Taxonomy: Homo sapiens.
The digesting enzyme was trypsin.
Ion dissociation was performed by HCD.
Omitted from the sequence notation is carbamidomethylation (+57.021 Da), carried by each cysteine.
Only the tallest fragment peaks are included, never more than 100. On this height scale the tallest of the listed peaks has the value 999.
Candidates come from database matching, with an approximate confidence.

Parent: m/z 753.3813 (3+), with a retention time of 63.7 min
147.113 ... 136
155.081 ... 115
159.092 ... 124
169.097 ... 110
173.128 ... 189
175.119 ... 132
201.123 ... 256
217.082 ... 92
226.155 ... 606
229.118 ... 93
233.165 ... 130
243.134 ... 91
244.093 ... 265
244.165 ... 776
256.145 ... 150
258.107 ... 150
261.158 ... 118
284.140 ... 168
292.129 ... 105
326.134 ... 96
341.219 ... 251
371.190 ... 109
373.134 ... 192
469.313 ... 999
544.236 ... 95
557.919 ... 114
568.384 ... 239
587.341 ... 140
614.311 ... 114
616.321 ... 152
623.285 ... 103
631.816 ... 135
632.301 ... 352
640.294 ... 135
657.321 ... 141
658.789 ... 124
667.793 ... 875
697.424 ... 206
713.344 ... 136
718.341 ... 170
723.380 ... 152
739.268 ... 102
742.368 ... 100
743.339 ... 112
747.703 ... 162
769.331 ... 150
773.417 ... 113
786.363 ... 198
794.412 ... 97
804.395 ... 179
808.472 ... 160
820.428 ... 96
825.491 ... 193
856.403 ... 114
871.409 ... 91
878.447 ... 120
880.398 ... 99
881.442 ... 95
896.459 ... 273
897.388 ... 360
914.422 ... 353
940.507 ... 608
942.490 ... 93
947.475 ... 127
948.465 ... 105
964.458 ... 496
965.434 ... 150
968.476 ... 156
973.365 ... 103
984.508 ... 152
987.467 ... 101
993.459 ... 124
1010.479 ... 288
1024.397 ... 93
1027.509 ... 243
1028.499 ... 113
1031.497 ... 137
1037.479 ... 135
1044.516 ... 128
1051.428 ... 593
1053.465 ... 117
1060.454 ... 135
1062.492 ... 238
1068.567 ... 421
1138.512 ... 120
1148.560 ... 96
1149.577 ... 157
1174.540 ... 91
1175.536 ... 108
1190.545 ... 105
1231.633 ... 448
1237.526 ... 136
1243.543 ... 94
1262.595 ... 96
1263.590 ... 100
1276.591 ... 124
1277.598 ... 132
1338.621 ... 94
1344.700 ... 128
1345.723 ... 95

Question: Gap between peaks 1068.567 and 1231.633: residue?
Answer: They sit 163.066 apart, and that matches tyrosine (Y) (residue mass 163.063).

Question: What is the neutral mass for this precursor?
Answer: That works out to 2257.122 Da: (m/z − 1.00728) × 3.

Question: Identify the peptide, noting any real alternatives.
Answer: [Carbamyl]-KNEELEQLYQDQEVPKPK - confident

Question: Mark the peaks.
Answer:
y1 147.113
y2-H2O 226.155
y2 244.165
internal LEQ 371.190
internal NEE 373.134
y4 469.313
b4 544.236
y5 568.384
y10++ 616.321
b5-NH3 640.294
b5 657.321
y6 697.424
prec-NH3+++ 747.703
b6-NH3 769.331
b6 786.363
b7-NH3 897.388
b7 914.422
y8 940.507
b8-NH3 1010.479
b8 1027.509
y9 1068.567
y10 1231.633

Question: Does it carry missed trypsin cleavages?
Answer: Cleavage did not occur after K1; the total is 1.

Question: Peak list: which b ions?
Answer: b4, b5, b6, b7 and b8.